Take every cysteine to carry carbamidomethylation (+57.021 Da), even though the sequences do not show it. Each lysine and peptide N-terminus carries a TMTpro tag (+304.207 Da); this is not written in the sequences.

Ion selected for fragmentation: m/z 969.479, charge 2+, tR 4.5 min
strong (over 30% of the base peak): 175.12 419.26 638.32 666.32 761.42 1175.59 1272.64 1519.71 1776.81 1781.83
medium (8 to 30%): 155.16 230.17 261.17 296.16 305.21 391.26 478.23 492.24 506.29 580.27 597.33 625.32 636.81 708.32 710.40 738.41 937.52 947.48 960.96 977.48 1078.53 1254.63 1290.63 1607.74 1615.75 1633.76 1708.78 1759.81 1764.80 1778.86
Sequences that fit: {"NSCPPTSELLGTSDR": 0.99}
Elemental formula: C73[13C]7H133N21[15N]2O30S
Calculated monoisotopic mass: 1936.9485 Da
Intensity explained: 65%
Bond coverage: 10 of 14
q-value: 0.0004
Taxon: Homo sapiens
Precursor neutral mass: 1936.943 Da
Peak labels: y1 = 175.12, y4 = 478.23, y7 = 761.42, y9 = 977.48, y10 = 1078.53, y11 = 1175.59, y12 = 1272.64, y14 = 1519.71, b1 = 419.26, b2 = 506.29, b3 = 666.32, b9 = 1290.63, y12-H2O = 1254.63, y13-NH3++ = 708.32, a1 = 391.26, a3 = 638.32, precursor-NH3++ = 960.96, int. PPT = 296.16, int. PPTSEL = 625.32, intact tag = 305.21

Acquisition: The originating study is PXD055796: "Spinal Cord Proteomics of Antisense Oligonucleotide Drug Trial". The sample is from Homo sapiens. Sample details: run type: fraction series; material: spinal cord tissue; extract: high-pH reversed-phase peptide fraction; fraction: 57. The proteins underwent trypsin digestion. Run on Orbitrap Astral, fragmented with HCD.